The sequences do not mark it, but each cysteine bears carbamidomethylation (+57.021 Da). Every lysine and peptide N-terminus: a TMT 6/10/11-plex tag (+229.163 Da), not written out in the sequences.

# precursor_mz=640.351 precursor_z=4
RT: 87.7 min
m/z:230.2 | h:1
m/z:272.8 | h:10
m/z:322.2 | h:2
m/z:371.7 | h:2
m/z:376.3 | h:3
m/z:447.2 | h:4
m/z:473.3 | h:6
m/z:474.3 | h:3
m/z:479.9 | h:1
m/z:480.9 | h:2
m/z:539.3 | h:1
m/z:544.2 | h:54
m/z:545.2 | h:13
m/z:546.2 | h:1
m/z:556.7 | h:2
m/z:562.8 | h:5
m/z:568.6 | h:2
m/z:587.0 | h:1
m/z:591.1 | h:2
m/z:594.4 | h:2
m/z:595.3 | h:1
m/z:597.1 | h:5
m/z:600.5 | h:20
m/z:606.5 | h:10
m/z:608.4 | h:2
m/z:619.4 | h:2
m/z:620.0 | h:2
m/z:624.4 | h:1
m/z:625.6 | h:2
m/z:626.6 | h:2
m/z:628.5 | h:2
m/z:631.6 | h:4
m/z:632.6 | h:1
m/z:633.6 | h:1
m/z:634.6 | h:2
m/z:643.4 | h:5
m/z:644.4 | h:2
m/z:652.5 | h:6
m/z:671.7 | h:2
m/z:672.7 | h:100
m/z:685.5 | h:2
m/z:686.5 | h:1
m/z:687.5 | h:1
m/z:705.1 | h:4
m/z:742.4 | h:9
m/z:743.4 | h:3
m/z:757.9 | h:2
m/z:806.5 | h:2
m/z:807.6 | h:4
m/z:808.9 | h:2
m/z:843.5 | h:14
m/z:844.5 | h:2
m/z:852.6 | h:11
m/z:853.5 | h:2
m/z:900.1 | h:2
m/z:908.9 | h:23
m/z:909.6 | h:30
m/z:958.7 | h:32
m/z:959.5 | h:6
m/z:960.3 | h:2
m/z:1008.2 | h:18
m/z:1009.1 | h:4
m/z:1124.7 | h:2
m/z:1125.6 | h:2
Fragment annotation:
ion	m/z
y5	544.2
b16++	958.7
b15++	908.9
b17++	1008.2
y5 13C	545.2
b14++	852.6
y5++	272.8
y7	742.4
b10++	652.5
y6	643.4
y4	447.2
y7 13C	743.4
y12-H2O++	619.4
y12++	628.5
y6 13C	644.4
Proposed sequence: VVYSPVDGTRPSESIVVPGNTR (prob. 0.90)
PTMs: only the fixed ones
Calculated monoisotopic mass: 2557.3703 Da
Share of listed intensity explained: 41%
Cleavages seen: 6 of 21
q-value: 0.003
Taxon: Homo sapiens
Order not shown by the fragments: V1-R10, P11-S14, G19-R22

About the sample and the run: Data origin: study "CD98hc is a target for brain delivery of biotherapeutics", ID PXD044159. Species: Homo sapiens. The sample was digested using trypsin. Setup: Orbitrap Fusion, CID. Expect fragment mass errors of up to 0.5 m/z.